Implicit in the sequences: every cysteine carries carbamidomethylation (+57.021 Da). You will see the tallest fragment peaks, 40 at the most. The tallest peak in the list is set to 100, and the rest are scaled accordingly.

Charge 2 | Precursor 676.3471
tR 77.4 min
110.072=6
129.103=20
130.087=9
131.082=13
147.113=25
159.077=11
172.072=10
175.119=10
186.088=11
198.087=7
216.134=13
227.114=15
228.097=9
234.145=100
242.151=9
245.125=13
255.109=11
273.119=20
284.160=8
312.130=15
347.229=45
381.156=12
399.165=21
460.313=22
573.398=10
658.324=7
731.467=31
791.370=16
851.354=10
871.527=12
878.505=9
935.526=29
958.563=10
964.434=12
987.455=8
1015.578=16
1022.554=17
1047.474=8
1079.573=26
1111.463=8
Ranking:
* GGGTGSGM(+15.99)GTLLLSK, 0.50
* GGGTGSGM(+15.99)GTLLISK, 0.50
Neutral mass: 1350.680 Da
Peak annotations under the best match:
129.103,y1-H2O
130.087,y1-NH3
131.082,int GT-CO
147.113,y1
159.077,int GT
172.072,b3
216.134,y2-H2O
234.145,y2
245.125,a4
255.109,b4-H2O
273.119,b4
312.130,b5-H2O
347.229,y3
399.165,b6-H2O
460.313,y4
573.398,y5
731.467,y7
871.527,y9-CH4SO
878.505,y8
935.526,y9
958.563,y10-CH4SO
987.455,b12-H2O
1015.578,y11-CH4SO
1022.554,y10
1079.573,y11

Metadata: Organism of origin: Homo sapiens. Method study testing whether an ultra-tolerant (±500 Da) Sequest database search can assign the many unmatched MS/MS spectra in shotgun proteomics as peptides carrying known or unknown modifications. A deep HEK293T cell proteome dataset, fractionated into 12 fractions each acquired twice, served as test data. Conditions of this sample: strain: HEK293T; material: cells; method: Q Exactive, data-dependent MS/MS. Ion dissociation was performed by HCD.